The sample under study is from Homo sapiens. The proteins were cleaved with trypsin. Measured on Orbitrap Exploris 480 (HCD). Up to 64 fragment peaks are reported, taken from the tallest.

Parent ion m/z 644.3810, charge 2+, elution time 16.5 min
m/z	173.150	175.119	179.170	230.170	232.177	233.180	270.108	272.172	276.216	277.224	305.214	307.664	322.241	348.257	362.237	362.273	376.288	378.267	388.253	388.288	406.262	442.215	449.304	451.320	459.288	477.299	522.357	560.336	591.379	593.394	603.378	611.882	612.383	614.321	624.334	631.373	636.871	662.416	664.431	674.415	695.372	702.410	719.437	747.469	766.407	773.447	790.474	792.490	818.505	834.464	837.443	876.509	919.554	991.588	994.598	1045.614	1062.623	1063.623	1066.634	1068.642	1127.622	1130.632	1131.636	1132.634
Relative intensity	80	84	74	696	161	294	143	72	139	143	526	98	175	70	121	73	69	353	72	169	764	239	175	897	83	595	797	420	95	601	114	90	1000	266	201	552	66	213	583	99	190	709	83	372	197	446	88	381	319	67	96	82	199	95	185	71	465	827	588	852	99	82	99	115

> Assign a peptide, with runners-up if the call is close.
[TMTpro]-TAM[Oxidation]AAAK[TMTpro]
Estimated confidence: 99%

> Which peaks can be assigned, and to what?
305.214 is intact tag | 378.267 is a1 | 406.262 is b1 | 449.304 is a2 | 451.320 is y1 | 459.288 is b2-H2O | 477.299 is b2 | 522.357 is y2 | 560.336 is b3-CH4SO | 593.394 is y3 | 612.383 is p-CH4SO++ | 624.334 is b3 | 631.373 is b4-CH4SO | 664.431 is y4 | 695.372 is b4 | 702.410 is b5-CH4SO | 747.469 is y5-CH4SO | 766.407 is b5 | 773.447 is b6-CH4SO | 818.505 is y6-CH4SO | 837.443 is b6

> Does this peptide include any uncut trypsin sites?
None.

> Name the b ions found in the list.
b1, b2, b3, b4, b5 and b6.

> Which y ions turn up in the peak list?
y1, y2, y3 and y4.

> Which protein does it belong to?
Large ribosomal subunit protein eL24 (RPL24, P83731), residues 125 to 131.